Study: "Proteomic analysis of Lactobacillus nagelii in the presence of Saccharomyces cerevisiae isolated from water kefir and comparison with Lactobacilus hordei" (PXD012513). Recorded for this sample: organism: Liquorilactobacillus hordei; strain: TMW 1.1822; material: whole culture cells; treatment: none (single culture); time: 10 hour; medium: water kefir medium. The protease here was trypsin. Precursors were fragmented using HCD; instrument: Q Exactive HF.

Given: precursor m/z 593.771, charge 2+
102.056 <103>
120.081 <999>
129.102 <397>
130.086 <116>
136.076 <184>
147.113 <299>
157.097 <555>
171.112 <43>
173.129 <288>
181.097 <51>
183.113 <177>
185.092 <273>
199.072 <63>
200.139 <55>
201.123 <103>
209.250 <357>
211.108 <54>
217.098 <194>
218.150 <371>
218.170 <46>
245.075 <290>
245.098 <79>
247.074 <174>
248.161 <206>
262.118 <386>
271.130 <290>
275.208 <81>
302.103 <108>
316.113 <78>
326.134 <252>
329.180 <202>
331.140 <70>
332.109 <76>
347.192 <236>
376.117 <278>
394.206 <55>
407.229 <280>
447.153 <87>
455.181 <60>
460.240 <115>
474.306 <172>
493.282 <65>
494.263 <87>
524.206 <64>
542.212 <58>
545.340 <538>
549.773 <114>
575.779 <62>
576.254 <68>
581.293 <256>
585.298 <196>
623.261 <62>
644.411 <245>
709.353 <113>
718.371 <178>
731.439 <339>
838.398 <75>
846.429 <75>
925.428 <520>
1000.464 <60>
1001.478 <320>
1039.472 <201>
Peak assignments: 147.113 is y1, 407.229 is y3, 494.263 is y4, 581.293 is y5, 709.353 is y6, 838.398 is y7, 925.428 is y8, 1039.472 is y9, 262.118 is b2, 129.102 is y1-H2O, 130.086 is y1-NH3, 331.140 is b3-H2O, 102.056 is Imm-E, 120.081 is Imm-F, 136.076 is Imm-Y
Peptide: FNSEQSSPYK
P(correct): 99%
Formula: C52H75N13O19
Calculated mass: 1185.5302 Da
Intensity explained: 34%
Species: Liquorilactobacillus hordei
Observed mass: 1185.527 Da